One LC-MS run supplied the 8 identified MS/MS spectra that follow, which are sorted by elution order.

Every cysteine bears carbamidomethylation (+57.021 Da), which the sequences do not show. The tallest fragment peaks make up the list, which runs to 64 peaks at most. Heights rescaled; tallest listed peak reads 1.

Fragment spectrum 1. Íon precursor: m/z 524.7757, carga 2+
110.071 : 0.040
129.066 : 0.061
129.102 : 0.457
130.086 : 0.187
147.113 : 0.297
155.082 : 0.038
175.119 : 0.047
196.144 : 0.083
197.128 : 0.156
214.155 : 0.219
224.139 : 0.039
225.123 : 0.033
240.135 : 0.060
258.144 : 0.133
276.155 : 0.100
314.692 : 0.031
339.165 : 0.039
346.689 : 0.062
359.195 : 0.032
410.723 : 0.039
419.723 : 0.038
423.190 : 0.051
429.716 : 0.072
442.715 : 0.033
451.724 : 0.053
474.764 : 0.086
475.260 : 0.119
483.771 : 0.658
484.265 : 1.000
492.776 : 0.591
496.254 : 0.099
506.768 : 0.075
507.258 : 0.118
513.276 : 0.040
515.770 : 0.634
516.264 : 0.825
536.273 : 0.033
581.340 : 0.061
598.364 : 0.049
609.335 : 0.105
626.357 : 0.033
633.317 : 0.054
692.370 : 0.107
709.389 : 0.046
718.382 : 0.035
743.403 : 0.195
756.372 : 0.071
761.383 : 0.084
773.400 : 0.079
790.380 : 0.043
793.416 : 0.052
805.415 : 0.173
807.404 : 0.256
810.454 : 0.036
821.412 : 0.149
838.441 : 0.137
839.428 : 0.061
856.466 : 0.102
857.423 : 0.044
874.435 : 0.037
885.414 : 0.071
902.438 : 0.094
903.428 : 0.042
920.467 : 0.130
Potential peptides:
1. QIDRIM[+15.9949]EK 99%
Molecular formula: C43H77N13O15S; Error: -1.4 ppm; Source protein: Synaptosomal-associated protein 25 (SNAP25, P60880); Residues: 177-184
Ions assigned:
m/z 516.264: precursor-NH3++
m/z 515.770: precursor-H2O++
m/z 492.776: precursor-CH4SO++
m/z 129.102: y(1)-H2O+
m/z 147.113: y(1)+
m/z 807.404: y(6)+
m/z 214.155: a(2)+
m/z 743.403: y(6)-CH4SO+
m/z 130.086: y(1)-NH3+
m/z 838.441: b(7)-CH4SO+
m/z 258.144: y(2)-H2O+
m/z 692.370: y(5)+
m/z 609.335: b(5)-NH3+
m/z 276.155: y(2)+
m/z 496.254: b(4)-NH3+
m/z 902.438: b(7)+
m/z 773.400: b(6)+
m/z 756.372: b(6)-NH3+
m/z 885.414: b(7)-NH3+
m/z 346.689: y(5)++
m/z 451.724: b(7)++
m/z 423.190: y(3)+
m/z 598.364: a(5)+
m/z 790.380: y(6)-NH3+
m/z 513.276: b(4)+
m/z 339.165: b(3)-H2O+
m/z 224.139: b(2)-H2O+
m/z 225.123: b(2)-NH3+
m/z 626.357: b(5)+
m/z 442.715: b(7)-H2O++
m/z 536.273: y(4)+
m/z 359.195: y(3)-CH4SO+
m/z 314.692: y(5)-CH4SO++

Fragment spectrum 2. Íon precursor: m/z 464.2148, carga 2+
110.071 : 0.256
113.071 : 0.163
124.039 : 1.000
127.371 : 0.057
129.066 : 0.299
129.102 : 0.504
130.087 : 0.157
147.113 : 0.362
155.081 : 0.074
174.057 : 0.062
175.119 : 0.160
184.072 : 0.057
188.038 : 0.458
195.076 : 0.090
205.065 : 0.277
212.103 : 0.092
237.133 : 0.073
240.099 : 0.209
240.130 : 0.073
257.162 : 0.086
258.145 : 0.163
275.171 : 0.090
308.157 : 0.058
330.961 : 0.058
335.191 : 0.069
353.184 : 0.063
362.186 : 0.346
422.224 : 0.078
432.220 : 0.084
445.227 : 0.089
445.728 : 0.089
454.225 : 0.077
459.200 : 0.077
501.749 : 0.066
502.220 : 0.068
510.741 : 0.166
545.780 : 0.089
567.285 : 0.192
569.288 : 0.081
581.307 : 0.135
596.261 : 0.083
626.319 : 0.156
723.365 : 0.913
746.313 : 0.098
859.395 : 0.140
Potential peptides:
1. GM[+15.9949]PGFSTSK 99%
Molecular formula: C39H62N10O14S; Error: -1.9 ppm
Ions assigned:
m/z 723.365: y(7)+
m/z 129.102: y(1)-H2O+
m/z 147.113: y(1)+
m/z 362.186: y(7)++
m/z 205.065: b(2)+
m/z 130.087: y(1)-NH3+
m/z 626.319: y(6)+
m/z 569.288: y(5)+
m/z 422.224: y(4)+
m/z 335.191: y(3)+
m/z 353.184: y(7)-H2O++

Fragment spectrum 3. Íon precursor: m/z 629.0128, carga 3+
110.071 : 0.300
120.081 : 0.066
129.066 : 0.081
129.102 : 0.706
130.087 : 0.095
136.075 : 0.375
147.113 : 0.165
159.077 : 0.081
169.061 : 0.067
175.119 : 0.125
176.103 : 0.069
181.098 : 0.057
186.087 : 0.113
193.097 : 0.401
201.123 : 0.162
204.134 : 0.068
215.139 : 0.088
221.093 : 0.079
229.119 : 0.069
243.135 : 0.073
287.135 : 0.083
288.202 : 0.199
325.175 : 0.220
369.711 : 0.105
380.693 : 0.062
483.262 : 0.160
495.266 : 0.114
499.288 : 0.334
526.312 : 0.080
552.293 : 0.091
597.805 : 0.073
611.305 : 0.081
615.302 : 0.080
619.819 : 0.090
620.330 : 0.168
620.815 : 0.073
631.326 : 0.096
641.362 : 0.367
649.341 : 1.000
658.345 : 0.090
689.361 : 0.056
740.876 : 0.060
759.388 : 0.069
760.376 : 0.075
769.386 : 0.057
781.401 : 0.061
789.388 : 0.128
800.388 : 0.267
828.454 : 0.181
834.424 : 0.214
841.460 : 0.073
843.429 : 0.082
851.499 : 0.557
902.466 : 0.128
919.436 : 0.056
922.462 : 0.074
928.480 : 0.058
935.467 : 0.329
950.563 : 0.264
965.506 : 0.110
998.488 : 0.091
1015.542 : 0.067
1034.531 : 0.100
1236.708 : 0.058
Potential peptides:
1. KAGLAEAPLVTGQPGPGHGK 98%
Molecular formula: C83H137N25O25; Error: -2.7 ppm; Source protein: Phosphatidylinositol 4-phosphate 5-kinase type-1 gamma (Pip5k1c, O70161); Residues: 37-56
Ions assigned:
m/z 649.341: y(7)+
m/z 129.102: y(1)-H2O+
m/z 851.499: b(9)+
m/z 641.362: b(7)+
m/z 935.467: y(10)+
m/z 110.071: Imm-H
m/z 950.563: b(10)+
m/z 325.175: y(7)++
m/z 834.424: y(9)+
m/z 147.113: y(1)+
m/z 201.123: internal VT
m/z 495.266: y(5)+
m/z 186.087: internal GQ
m/z 369.711: b(8)++
m/z 1034.531: y(11)+
m/z 130.087: y(1)-NH3+
m/z 552.293: y(6)+
m/z 287.135: internal TGQ
m/z 159.077: internal TG
m/z 129.066: internal AG
m/z 526.312: b(11)++
m/z 760.376: y(8)-NH3+
m/z 841.460: b(18)++
m/z 204.134: y(2)+
m/z 120.081: b(3)-H2O++
m/z 380.693: y(8)-NH3++
m/z 1236.708: b(13)+

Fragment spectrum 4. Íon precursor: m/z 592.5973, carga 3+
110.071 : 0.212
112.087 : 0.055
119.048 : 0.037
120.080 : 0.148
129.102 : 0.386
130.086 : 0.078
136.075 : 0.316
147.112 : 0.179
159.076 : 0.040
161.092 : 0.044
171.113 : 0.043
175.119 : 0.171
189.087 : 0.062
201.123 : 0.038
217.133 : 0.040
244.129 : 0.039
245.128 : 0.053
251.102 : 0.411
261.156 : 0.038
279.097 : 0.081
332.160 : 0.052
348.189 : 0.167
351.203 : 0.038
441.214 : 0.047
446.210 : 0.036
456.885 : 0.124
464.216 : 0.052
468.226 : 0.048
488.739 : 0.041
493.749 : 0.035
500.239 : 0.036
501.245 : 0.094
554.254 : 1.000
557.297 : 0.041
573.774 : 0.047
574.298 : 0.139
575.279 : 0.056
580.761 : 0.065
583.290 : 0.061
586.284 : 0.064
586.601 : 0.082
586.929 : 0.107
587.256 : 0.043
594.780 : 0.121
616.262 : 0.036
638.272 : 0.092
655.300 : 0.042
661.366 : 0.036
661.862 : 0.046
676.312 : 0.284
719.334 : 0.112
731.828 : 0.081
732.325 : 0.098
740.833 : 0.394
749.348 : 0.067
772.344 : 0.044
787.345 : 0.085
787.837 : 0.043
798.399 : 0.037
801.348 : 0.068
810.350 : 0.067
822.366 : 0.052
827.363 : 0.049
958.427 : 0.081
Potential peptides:
1. DYEYNRYRDYYR 90%
Molecular formula: C80H106N22O25; Error: +0.1 ppm
Ions assigned:
m/z 554.254: y(11)+++
m/z 251.102: a(2)+
m/z 740.833: y(10)-NH3++
m/z 136.075: Imm-Y
m/z 676.312: y(9)-NH3++
m/z 175.119: y(1)+
m/z 456.885: y(9)+++
m/z 594.780: y(8)-NH3++
m/z 586.929: precursor-NH3+++
m/z 501.245: y(3)+
m/z 638.272: b(9)++
m/z 586.601: precursor-H2O+++
m/z 279.097: b(2)+
m/z 749.348: y(10)++
m/z 580.761: b(8)++
m/z 112.087: Imm-R-NH3
m/z 822.366: y(11)-NH3++
m/z 468.226: y(6)++

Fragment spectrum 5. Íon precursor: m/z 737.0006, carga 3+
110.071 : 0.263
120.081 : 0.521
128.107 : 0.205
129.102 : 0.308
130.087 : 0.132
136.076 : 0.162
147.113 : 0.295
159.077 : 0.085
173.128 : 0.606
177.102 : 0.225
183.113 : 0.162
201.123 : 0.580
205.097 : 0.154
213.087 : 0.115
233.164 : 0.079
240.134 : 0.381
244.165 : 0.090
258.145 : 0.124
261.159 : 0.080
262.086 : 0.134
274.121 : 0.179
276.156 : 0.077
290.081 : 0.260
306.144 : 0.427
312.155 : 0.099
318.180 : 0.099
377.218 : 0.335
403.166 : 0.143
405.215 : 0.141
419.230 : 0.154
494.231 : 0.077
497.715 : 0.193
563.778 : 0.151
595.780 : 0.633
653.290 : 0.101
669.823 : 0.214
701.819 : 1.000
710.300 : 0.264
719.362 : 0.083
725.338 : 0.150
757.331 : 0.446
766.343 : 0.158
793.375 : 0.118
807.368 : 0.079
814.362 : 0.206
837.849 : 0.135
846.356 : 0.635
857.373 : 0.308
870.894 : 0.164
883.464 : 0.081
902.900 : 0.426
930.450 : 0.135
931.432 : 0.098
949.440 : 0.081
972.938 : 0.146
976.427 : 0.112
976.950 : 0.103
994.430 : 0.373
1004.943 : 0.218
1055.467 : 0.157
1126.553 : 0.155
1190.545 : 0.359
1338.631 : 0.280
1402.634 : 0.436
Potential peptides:
1. VTGFLCEPDPVHFSEAM[+15.9949]EK 99%
Molecular formula: C97H145N23O32S2; Error: -3.1 ppm; Source protein: Alpha-1,3/1,6-mannosyltransferase ALG2 (Alg2, Q9DBE8); Residues: 357-375
Ions assigned:
m/z 701.819: y(12)++
m/z 846.356: y(14)++
m/z 595.780: y(10)++
m/z 173.128: a(2)+
m/z 201.123: b(2)+
m/z 120.081: Imm-F
m/z 757.331: y(13)-H2O++
m/z 1402.634: y(12)+
m/z 306.144: internal TGF
m/z 902.900: y(15)++
m/z 240.134: b(3)-H2O+
m/z 994.430: y(8)+
m/z 1190.545: y(10)+
m/z 377.218: a(4)+
m/z 857.373: y(7)+
m/z 129.102: y(1)-H2O+
m/z 147.113: y(1)+
m/z 1338.631: y(12)-CH4SO+
m/z 710.300: y(6)+
m/z 110.071: Imm-H
m/z 290.081: internal CE
m/z 177.102: internal GF-CO
m/z 1004.943: y(17)++
m/z 669.823: y(12)-CH4SO++
m/z 814.362: y(14)-CH4SO++
m/z 497.715: y(8)++
m/z 274.121: internal LC
m/z 870.894: y(15)-CH4SO++
m/z 183.113: b(2)-H2O+
m/z 766.343: y(13)++
m/z 1055.467: y(18)++
m/z 1126.553: y(10)-CH4SO+
m/z 205.097: internal GF
m/z 419.230: internal TGFL
m/z 563.778: y(10)-CH4SO++
m/z 972.938: y(17)-CH4SO++
m/z 403.166: internal LCE
m/z 405.215: b(4)+
m/z 837.849: y(14)-NH3++
m/z 262.086: internal CE-CO
m/z 130.087: y(1)-NH3+
m/z 258.145: b(3)+
m/z 793.375: y(7)-CH4SO+
m/z 213.087: internal PD
m/z 976.427: y(16)++
m/z 653.290: y(11)++
m/z 318.180: internal GFL
m/z 312.155: internal DPV
m/z 159.077: internal TG
m/z 261.159: internal FL
m/z 233.164: internal FL-CO
m/z 807.368: b(7)+
m/z 276.156: y(2)+
m/z 494.231: y(4)+

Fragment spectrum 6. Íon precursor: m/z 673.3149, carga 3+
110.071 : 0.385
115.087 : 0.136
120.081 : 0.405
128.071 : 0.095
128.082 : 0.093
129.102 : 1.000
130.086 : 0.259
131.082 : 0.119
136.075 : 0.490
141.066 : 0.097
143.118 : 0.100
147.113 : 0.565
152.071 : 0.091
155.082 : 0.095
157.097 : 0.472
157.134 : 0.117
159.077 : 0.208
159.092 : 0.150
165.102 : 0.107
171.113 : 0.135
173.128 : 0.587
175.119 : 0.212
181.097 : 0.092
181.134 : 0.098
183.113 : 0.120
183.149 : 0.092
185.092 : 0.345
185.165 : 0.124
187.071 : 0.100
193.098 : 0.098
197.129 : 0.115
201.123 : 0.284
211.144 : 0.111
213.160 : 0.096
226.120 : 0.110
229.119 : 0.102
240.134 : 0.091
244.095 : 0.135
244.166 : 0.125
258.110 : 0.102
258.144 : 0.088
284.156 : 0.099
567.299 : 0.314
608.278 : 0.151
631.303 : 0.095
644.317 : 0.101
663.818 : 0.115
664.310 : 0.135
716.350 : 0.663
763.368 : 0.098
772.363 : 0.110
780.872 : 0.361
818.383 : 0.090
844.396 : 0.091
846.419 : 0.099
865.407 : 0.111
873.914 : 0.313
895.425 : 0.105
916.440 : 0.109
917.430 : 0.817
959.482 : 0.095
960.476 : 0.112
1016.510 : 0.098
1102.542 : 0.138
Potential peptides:
1. SPSWEPFRDWYPAHSR 90%
Molecular formula: C94H124N26O25; Error: -0.1 ppm; Source protein: Heat shock protein beta-1 (Hspb1, P14602); Residues: 13-28
Ions assigned:
m/z 917.430: y(14)++
m/z 716.350: y(11)++
m/z 136.075: Imm-Y
m/z 157.097: a(2)+
m/z 120.081: Imm-F
m/z 110.071: Imm-H
m/z 780.872: y(12)++
m/z 185.092: b(2)+
m/z 567.299: y(5)+
m/z 873.914: y(13)++
m/z 175.119: y(1)+
m/z 159.092: Imm-W
m/z 865.407: y(13)-NH3++
m/z 772.363: y(12)-NH3++
m/z 916.440: y(7)+
m/z 284.156: y(5)++

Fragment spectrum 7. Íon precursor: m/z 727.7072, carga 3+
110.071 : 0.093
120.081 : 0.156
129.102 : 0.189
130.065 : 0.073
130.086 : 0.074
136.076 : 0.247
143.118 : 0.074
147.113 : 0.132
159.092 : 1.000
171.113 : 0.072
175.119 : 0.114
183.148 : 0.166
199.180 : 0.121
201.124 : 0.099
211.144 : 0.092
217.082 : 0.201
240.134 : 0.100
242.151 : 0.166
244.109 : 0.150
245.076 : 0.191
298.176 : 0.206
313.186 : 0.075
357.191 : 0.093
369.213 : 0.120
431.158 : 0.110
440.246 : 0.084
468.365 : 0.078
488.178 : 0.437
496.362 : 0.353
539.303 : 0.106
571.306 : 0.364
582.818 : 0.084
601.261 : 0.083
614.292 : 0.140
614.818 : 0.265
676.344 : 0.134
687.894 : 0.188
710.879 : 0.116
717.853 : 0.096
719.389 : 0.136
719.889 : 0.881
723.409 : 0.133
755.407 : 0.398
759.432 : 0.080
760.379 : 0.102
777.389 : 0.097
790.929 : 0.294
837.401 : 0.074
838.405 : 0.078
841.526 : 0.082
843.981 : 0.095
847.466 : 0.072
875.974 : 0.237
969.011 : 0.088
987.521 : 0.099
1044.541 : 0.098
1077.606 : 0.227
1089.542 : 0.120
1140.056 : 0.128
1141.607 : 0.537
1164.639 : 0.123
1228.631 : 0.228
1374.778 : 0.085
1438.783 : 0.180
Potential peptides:
1. DEWGLAAPISPGPLTPM[+15.9949]REK 99%
Molecular formula: C97H153N25O30S; Error: +2.8 ppm; Source protein: Microtubule-associated protein 2 (Map2, P20357); Residues: 274-293
Ions assigned:
m/z 159.092: Imm-W
m/z 719.889: y(13)++
m/z 1141.607: y(10)+
m/z 488.178: b(4)+
m/z 755.407: y(14)++
m/z 571.306: y(10)++
m/z 790.929: y(15)++
m/z 614.818: y(11)++
m/z 875.974: y(17)++
m/z 1228.631: y(11)+
m/z 1077.606: y(10)-CH4SO+
m/z 298.176: internal PIS
m/z 217.082: a(2)+
m/z 245.076: b(2)+
m/z 129.102: y(1)-H2O+
m/z 687.894: y(13)-CH4SO++
m/z 1438.783: y(13)+
m/z 183.148: internal PI-CO
m/z 242.151: internal GLA
m/z 244.109: internal WG
m/z 676.344: y(5)+
m/z 723.409: y(14)-CH4SO++
m/z 147.113: y(1)+
m/z 1164.639: y(11)-CH4SO+
m/z 369.213: internal APIS
m/z 710.879: y(13)-H2O++
m/z 431.158: b(3)+
m/z 539.303: y(10)-CH4SO++
m/z 760.379: y(6)-NH3+
m/z 240.134: internal AAP
m/z 987.521: y(8)+
m/z 201.124: internal IS
m/z 1044.541: y(9)+
m/z 777.389: y(6)+
m/z 843.981: y(17)-CH4SO++
m/z 357.191: internal WGL
m/z 211.144: internal PI
m/z 969.011: y(18)++
m/z 1374.778: y(13)-CH4SO+
m/z 582.818: y(11)-CH4SO++
m/z 601.261: b(5)+
m/z 313.186: internal GLAA
m/z 143.118: internal GL-CO
m/z 130.086: y(1)-NH3+
m/z 847.466: y(16)++
m/z 171.113: internal GL

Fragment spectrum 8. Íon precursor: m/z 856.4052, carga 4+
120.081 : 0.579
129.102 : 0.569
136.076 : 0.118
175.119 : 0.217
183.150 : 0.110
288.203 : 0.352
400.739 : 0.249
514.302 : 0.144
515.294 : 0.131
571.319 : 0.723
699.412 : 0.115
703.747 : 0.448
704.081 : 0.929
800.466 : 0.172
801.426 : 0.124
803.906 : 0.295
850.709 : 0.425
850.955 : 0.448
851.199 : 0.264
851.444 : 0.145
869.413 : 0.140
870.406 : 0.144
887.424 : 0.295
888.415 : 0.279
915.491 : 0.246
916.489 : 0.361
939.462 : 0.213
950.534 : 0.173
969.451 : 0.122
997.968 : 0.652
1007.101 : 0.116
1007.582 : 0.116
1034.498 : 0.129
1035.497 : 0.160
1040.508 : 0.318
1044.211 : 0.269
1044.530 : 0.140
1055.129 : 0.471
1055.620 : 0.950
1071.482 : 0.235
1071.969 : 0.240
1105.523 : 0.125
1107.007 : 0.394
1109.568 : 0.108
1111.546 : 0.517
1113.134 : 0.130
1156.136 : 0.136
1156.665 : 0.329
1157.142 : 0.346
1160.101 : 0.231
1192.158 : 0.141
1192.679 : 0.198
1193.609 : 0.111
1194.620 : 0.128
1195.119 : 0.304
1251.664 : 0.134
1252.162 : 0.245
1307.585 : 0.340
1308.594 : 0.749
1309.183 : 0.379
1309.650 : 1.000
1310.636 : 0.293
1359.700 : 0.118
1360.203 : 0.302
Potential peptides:
1. AGVLAGHDNRVSCLGVTDDGM[+15.9949]AVATGSWDSFLK 90%
Molecular formula: C145H228N42O50S2; Error: -3.3 ppm
Ions assigned:
m/z 997.968: b(20)++
m/z 120.081: Imm-F
m/z 129.102: y(1)-H2O+
m/z 1111.546: y(10)+
m/z 1055.129: b(31)+++
m/z 1107.007: b(22)++
m/z 1040.508: y(9)+
m/z 803.906: b(16)++
m/z 1071.482: b(21)++
m/z 939.462: y(8)+
m/z 1034.498: y(20)-H2O++
m/z 969.451: b(19)++

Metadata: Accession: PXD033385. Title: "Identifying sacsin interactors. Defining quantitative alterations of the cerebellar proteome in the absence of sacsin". Species listed for the study: Homo sapiens and Mus musculus. Experimental condition: strain: C57BL/6; material: cerebellum; genotype: Sacs knockout; extract: whole tissue lysate (8 M urea); method: Orbitrap Exploris 480. Digestion of the proteins employed trypsin. Fragmentation technique: HCD.